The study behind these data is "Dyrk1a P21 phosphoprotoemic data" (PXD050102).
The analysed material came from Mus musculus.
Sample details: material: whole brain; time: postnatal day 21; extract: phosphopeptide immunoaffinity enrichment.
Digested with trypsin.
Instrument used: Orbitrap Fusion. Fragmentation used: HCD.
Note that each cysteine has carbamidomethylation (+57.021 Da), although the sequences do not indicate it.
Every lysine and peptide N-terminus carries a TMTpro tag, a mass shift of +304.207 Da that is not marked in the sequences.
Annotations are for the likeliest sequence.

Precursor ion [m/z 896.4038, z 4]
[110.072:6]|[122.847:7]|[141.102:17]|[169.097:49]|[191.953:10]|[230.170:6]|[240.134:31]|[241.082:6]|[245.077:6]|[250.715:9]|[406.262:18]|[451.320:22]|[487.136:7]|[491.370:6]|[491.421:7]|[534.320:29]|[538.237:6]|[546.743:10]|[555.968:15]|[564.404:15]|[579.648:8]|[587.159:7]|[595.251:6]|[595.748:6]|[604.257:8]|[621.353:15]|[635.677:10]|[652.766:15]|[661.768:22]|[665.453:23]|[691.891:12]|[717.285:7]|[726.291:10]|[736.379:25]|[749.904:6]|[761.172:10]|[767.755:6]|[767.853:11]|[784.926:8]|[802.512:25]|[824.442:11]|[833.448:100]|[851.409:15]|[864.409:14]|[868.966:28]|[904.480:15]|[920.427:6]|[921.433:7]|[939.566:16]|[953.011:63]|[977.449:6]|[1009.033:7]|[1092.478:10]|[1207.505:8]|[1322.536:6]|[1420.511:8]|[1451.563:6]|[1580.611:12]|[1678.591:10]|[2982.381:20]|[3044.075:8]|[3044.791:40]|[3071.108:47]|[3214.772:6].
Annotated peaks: 110.072 = immonium H, 141.102 = PA-CO internal, 169.097 = PA internal, 240.134 = PAA internal, 245.077 = DE internal, 406.262 = b1, 451.320 = y1, 534.320 = b2, 555.968 = y12+++, 564.404 = y2, 579.648 = y13+++, 621.353 = b3, 635.677 = y15+++, 665.453 = y3, 691.891 = y9++, 736.379 = b4, 784.926 = y11++, 802.512 = y4, 824.442 = y12-H2O++, 833.448 = y12++, 851.409 = b5, 868.966 = y13++, 904.480 = y14++, 920.427 = b6-H3PO4, 921.433 = b6-H3PO4 isotope, 939.566 = y5, 953.011 = y15++, 977.449 = b7-H3PO4, 1092.478 = b8-H3PO4, 1207.505 = b9-H3PO4, 1322.536 = b10-H3PO4, 1420.511 = b10, 1451.563 = b11-H3PO4, 1580.611 = b12-H3PO4, 1678.591 = b12
Suggested sequence: TQSDDS[Phospho]GDDDEEPAAPADNSELHHTLK
Estimated confidence: 99%
Modified residues: phosphorylation on S6
Theoretical neutral mass: 3581.5928 Da
Error: -1.9 ppm
Explained intensity: 67%
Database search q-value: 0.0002
Source protein: Oxysterol-binding protein 2 (Osbp2, Q5QNQ6)
Taxon: Mus musculus
Stretches of unproven order: S6-D10, A17-D18, N19-L22